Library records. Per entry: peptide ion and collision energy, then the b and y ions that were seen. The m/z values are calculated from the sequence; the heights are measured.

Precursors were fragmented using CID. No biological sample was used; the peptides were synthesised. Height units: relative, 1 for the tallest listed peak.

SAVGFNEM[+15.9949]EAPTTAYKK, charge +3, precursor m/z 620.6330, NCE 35
801.88:1.000 [y14(2+)]
851.41:0.670 [y15(2+)]
852.36:0.300 [b8]
773.37:0.190 [y13(2+)]
699.83:0.100 [y12(2+)]
258.14:0.040 [b3]
808.46:0.030 [y7]
404.73:0.020 [y7(2+)]
578.29:0.020 [y10(2+)]
642.81:0.020 [y11(2+)]
315.17:0.010 [b4]
440.25:0.010 [y8(2+)]

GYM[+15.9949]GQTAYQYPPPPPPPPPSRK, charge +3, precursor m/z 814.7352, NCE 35
632.36:1.000 [y12(2+)]
584.35:0.650 [y5]
1038.04:0.410 [y19(2+)]
859.46:0.280 [y15(2+)]
778.46:0.270 [y7]
1179.48:0.270 [b10]
487.30:0.250 [y4]
945.50:0.250 [y17(2+)]
535.31:0.220 [y10(2+)]
894.98:0.200 [y16(2+)]
713.90:0.180 [y13(2+)]
438.26:0.140 [y8(2+)]
681.40:0.130 [y6]
725.29:0.130 [b7]
1009.53:0.130 [y18(2+)]
1148.55:0.130 [b21(2+)]
1276.53:0.120 [b11]
1111.56:0.110 [y20(2+)]
972.56:0.100 [y9]
875.51:0.080 [y8]
1069.62:0.080 [y10]
389.73:0.070 [y7(2+)]
1016.41:0.070 [b9]
341.21:0.060 [y6(2+)]
553.21:0.060 [b5]
654.26:0.060 [b6]
1166.67:0.050 [y11]
888.36:0.040 [b8]
244.15:0.030 [y4(2+)]
368.13:0.030 [b3]
1263.72:0.030 [y12]
425.15:0.020 [b4]
1373.58:0.020 [b12]
1470.64:0.020 [b13]
1567.69:0.010 [b14]

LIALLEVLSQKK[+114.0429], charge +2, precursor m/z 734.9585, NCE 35
604.34:1.000 [y4]
717.43:0.720 [y5]
678.42:0.610 [y11(2+)]
945.54:0.430 [y7]
752.49:0.420 [b7]
621.87:0.350 [y10(2+)]
816.49:0.310 [y6]
865.58:0.270 [b8]
1058.62:0.240 [y8]
604.88:0.170 [b11(2+)]
517.31:0.160 [y3]
298.21:0.150 [b3]
389.25:0.150 [y2]
411.30:0.150 [b4]
653.42:0.130 [b6]
524.38:0.110 [b5]
586.36:0.110 [y9(2+)]
1242.74:0.090 [y10]
952.61:0.080 [b9]
1171.70:0.070 [y9]
227.18:0.060 [b2]
1080.67:0.050 [b10]
529.81:0.040 [y8(2+)]
261.16:0.030 [y1]
408.75:0.020 [y6(2+)]
1208.76:0.020 [b11]
473.27:0.010 [y7(2+)]

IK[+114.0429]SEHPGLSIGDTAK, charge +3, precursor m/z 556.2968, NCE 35
479.76:1.000 [y10(2+)]
709.36:0.630 [b5]
656.33:0.420 [y13(2+)]
777.40:0.330 [y14(2+)]
691.36:0.280 [y7]
674.85:0.180 [b12(2+)]
319.20:0.130 [y3]
491.25:0.120 [y5]
958.52:0.120 [y10]
488.76:0.110 [b8(2+)]
604.33:0.100 [y6]
861.47:0.100 [y9]
804.45:0.090 [y8]
355.19:0.080 [b5(2+)]
432.22:0.080 [b7(2+)]
760.89:0.070 [b14(2+)]
532.28:0.060 [b9(2+)]
356.23:0.050 [b2]
548.29:0.050 [y11(2+)]
588.82:0.040 [b10(2+)]
572.30:0.030 [b4]
725.37:0.030 [b13(2+)]
403.71:0.020 [b6(2+)]
443.26:0.020 [b3]
612.81:0.020 [y12(2+)]
617.33:0.020 [b11(2+)]
863.44:0.020 [b7]
218.15:0.010 [y2]
434.22:0.010 [y4]
806.42:0.010 [b6]

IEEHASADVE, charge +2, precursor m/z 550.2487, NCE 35
952.44:1.000 [b9]
853.37:0.480 [b8]
476.72:0.330 [b9(2+)]
493.71:0.200 [y9(2+)]
427.19:0.140 [b8(2+)]
247.13:0.120 [y2]
738.34:0.120 [b7]
509.24:0.090 [b4]
520.22:0.080 [y5]
667.30:0.080 [b6]
857.36:0.080 [y8]
580.27:0.050 [b5]
728.32:0.050 [y7]
243.13:0.030 [b2]
362.16:0.030 [y3]
429.19:0.020 [y8(2+)]
591.26:0.020 [y6]
433.19:0.010 [y4]
986.41:0.010 [y9]

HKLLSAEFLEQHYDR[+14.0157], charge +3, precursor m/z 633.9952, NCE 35
817.91:1.000 [y13(2+)]
761.37:0.340 [y12(2+)]
881.96:0.330 [y14(2+)]
625.79:0.320 [y9(2+)]
561.27:0.310 [y8(2+)]
604.28:0.200 [y4]
704.83:0.200 [y11(2+)]
861.38:0.150 [y6]
431.20:0.110 [y6(2+)]
732.34:0.100 [y5]
304.16:0.090 [y2]
584.82:0.090 [b10(2+)]
717.38:0.090 [b12(2+)]
325.70:0.080 [b6(2+)]
520.30:0.080 [b9(2+)]
779.44:0.080 [b7]
266.16:0.070 [b2]
463.76:0.070 [b8(2+)]
467.22:0.070 [y3]
856.43:0.070 [b14(2+)]
492.33:0.060 [b4]
579.36:0.060 [b5]
661.31:0.060 [y10(2+)]
189.13:0.050 [y1]
650.40:0.050 [b6]
1121.54:0.050 [y8]
366.67:0.040 [y5(2+)]
379.25:0.040 [b3]
487.74:0.040 [y7(2+)]
798.91:0.040 [b13(2+)]
926.51:0.040 [b8]
974.47:0.040 [y7]
390.22:0.030 [b7(2+)]
648.85:0.030 [b11(2+)]
1039.59:0.030 [b9]
1168.64:0.030 [b10]
290.18:0.020 [b5(2+)]
302.65:0.020 [y4(2+)]

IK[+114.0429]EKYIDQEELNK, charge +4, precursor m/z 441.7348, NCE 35
503.28:1.000 [y4]
374.24:0.160 [y3]
421.22:0.160 [b9(3+)]
464.23:0.140 [b10(3+)]
566.80:0.090 [b8(2+)]
378.20:0.080 [b8(3+)]
631.32:0.070 [b9(2+)]
632.33:0.050 [y5]
427.22:0.040 [y10(3+)]
539.94:0.040 [b12(3+)]
485.27:0.030 [b3]
550.95:0.030 [y12(3+)]
261.16:0.020 [y2]
307.19:0.020 [b4(2+)]
335.52:0.020 [b7(3+)]
640.33:0.020 [y10(2+)]
695.85:0.020 [b10(2+)]
147.11:0.010 [y1]
316.67:0.010 [y5(2+)]
388.72:0.010 [b5(2+)]
576.28:0.010 [y9(2+)]

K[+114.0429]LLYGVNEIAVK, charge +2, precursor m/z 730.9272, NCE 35
992.54:1.000 [y9]
1105.63:0.900 [y10]
829.48:0.730 [y8]
469.31:0.600 [b3]
673.39:0.460 [y6]
632.38:0.400 [b4]
356.23:0.260 [b2]
788.47:0.120 [b6]
1144.64:0.110 [b9]
1314.74:0.110 [b11]
772.46:0.080 [y7]
1215.67:0.080 [b10]
317.22:0.070 [y3]
430.30:0.070 [y4]
1031.55:0.060 [b8]
394.74:0.050 [b6(2+)]
689.40:0.050 [b5]
1218.71:0.050 [y11]
337.20:0.040 [y6(2+)]
559.34:0.040 [y5]
608.34:0.040 [b10(2+)]
902.51:0.030 [b7]
246.18:0.020 [y2]
451.76:0.020 [b7(2+)]
657.87:0.020 [b11(2+)]
572.82:0.010 [b9(2+)]

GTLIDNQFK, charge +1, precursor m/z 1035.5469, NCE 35
536.28:1.000 [y4]
651.31:0.580 [y5]
764.39:0.340 [y6]
877.48:0.310 [y7]
742.37:0.300 [b7]
889.44:0.270 [b8]
422.24:0.110 [y3]
614.31:0.080 [b6]
294.18:0.060 [y2]
500.27:0.050 [b5]
385.24:0.030 [b4]
978.53:0.030 [y8]

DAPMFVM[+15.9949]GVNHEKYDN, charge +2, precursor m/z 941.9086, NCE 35
875.88:1.000 [b15(2+)]
848.88:0.580 [y14(2+)]
884.40:0.540 [y15(2+)]
818.37:0.470 [b14(2+)]
919.39:0.200 [y7]
808.34:0.170 [b7]
1075.48:0.170 [y9]
1222.52:0.170 [y10]
1344.57:0.120 [b12]
805.35:0.100 [y6]
1321.58:0.100 [y11]
964.43:0.090 [b9]
539.25:0.080 [y4]
562.23:0.080 [b5]
661.30:0.080 [b6]
668.29:0.080 [y5]
736.84:0.080 [b13(2+)]
1472.67:0.080 [b13]
734.83:0.070 [y12(2+)]
1215.53:0.070 [b11]
1468.65:0.060 [y12]
411.15:0.040 [y3]
415.16:0.030 [b4]
1018.46:0.030 [y8]
1078.47:0.030 [b10]
608.27:0.020 [b11(2+)]
611.76:0.020 [y10(2+)]
672.79:0.020 [b12(2+)]
800.35:0.020 [y13(2+)]
865.36:0.020 [b8]

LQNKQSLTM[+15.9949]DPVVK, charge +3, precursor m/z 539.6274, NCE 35
688.37:1.000 [y12(2+)]
805.41:0.479 [y7]
442.30:0.418 [y4]
704.36:0.255 [y6]
752.40:0.204 [y13(2+)]
735.88:0.184 [b13(2+)]
242.15:0.173 [b2]
403.21:0.173 [y7(2+)]
588.29:0.163 [b10(2+)]
557.33:0.112 [y5]
406.73:0.102 [b7(2+)]
812.46:0.102 [b7]
699.38:0.092 [b6]
503.27:0.082 [y9(2+)]
631.34:0.082 [y11(2+)]
457.26:0.061 [b8(2+)]
530.78:0.061 [b9(2+)]
612.35:0.061 [b5]
459.75:0.041 [y8(2+)]
484.29:0.041 [b4]
686.35:0.041 [b12(2+)]
356.19:0.031 [b3]
636.82:0.031 [b11(2+)]
918.50:0.031 [y8]
246.18:0.020 [y2]
350.19:0.020 [b6(2+)]
352.69:0.020 [y6(2+)]
567.30:0.020 [y10(2+)]
913.51:0.020 [b8]
1005.53:0.020 [y9]

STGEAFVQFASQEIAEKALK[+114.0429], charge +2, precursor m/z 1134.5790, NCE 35
773.45:1.000 [y6]
1230.67:0.990 [y10]
1301.71:0.830 [y11]
1448.77:0.800 [y12]
1576.83:0.670 [y13]
573.37:0.570 [y4]
886.54:0.480 [y7]
1015.58:0.450 [y8]
1675.90:0.440 [y14]
374.24:0.360 [y2]
1040.54:0.360 [y18(2+)]
1495.71:0.310 [b14]
702.41:0.300 [y5]
947.51:0.280 [y16(2+)]
445.28:0.260 [y3]
967.45:0.260 [b9]
1894.92:0.240 [b18]
820.38:0.230 [b8]
1038.49:0.230 [b10]
1695.79:0.230 [b16]
1004.50:0.220 [b19(2+)]
1382.62:0.200 [b13]
1091.06:0.170 [y19(2+)]
1823.88:0.170 [b17]
912.44:0.160 [b17(2+)]
947.96:0.150 [b18(2+)]
1125.52:0.150 [b11]
593.26:0.140 [b6]
692.33:0.130 [b7]
1012.03:0.130 [y17(2+)]
1566.74:0.130 [b15]
838.45:0.120 [y14(2+)]
1253.58:0.110 [b12]
1822.97:0.110 [y15]
446.19:0.100 [b5]
375.15:0.090 [b4]
911.99:0.090 [y15(2+)]
788.92:0.080 [y13(2+)]
1143.64:0.060 [y9]
1894.01:0.040 [y16]
724.89:0.030 [y12(2+)]
651.36:0.020 [y11(2+)]